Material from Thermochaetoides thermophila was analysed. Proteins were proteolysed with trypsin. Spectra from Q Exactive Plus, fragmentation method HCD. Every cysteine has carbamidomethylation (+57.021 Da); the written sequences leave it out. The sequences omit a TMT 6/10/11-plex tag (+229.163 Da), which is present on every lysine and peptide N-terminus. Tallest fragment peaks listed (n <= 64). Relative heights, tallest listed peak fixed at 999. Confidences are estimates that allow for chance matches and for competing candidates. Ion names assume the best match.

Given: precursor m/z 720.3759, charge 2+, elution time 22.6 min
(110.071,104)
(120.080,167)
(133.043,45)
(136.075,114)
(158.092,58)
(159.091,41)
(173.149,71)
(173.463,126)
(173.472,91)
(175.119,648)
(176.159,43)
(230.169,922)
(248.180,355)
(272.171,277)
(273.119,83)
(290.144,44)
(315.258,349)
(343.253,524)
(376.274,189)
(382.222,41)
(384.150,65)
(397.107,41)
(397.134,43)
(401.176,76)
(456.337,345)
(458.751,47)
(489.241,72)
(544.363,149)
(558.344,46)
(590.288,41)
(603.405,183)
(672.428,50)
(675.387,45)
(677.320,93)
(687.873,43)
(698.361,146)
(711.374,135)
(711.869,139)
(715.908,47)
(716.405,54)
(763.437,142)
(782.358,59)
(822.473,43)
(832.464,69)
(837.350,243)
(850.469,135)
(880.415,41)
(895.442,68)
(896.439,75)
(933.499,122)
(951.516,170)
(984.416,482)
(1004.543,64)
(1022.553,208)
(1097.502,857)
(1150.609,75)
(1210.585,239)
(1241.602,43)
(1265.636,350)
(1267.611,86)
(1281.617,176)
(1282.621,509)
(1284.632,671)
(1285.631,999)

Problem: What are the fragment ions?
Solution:
* 175.119 = y1
* 290.144 = y2
* 489.241 = y4
* 590.288 = y5
* 677.320 = y6
* 837.350 = y7
* 984.416 = y8
* 1097.502 = y9
* 343.253 = b1
* 456.337 = b2
* 603.405 = b3
* 763.437 = b4
* 850.469 = b5
* 951.516 = b6
* 1022.553 = b7
* 1150.609 = b8
* 1265.636 = b9
* 158.092 = y1-17
* 273.119 = y2-17
* 401.176 = y3-17
* 832.464 = b5-18
* 933.499 = b6-18
* 1004.543 = b7-18
* 315.258 = a1
* 822.473 = a5
* 711.374 = precursor-18^2+
* 711.869 = precursor-17^2+
* 120.080 = F immonium
* 133.043 = C(cam) immonium
* 230.169 = tag ion

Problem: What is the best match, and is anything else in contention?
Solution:
1. ILFCSTAQDR (near certain, 99%)